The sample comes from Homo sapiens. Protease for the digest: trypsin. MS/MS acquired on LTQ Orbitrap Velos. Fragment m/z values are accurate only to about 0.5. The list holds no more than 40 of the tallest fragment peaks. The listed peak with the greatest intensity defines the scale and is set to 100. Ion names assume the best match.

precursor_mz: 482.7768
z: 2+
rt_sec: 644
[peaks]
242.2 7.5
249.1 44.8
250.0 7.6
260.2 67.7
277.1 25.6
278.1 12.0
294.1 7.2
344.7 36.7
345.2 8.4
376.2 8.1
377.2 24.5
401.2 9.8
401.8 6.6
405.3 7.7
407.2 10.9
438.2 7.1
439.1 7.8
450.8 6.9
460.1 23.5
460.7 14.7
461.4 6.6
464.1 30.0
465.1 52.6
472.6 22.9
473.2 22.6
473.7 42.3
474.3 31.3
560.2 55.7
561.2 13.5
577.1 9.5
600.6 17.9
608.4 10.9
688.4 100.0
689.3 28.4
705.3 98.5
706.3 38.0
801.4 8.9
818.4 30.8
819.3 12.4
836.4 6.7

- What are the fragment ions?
  y6 = 688.4, b6 = 705.3, y2 = 260.2, y5 = 560.2, a2 = 249.1, precursor-H2O++ = 473.7, b6 iso1 = 706.3, y6++ = 344.7, b7 = 818.4, y6 iso1 = 689.3, b2 = 277.1, a3 = 377.2, y5 iso1 = 561.2, b7 iso1 = 819.3, y7++ = 401.2, y7 or b7-NH3 = 801.4, b3 = 405.3, y2-H2O = 242.2

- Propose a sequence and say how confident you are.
  * YLKGNELK (almost certain)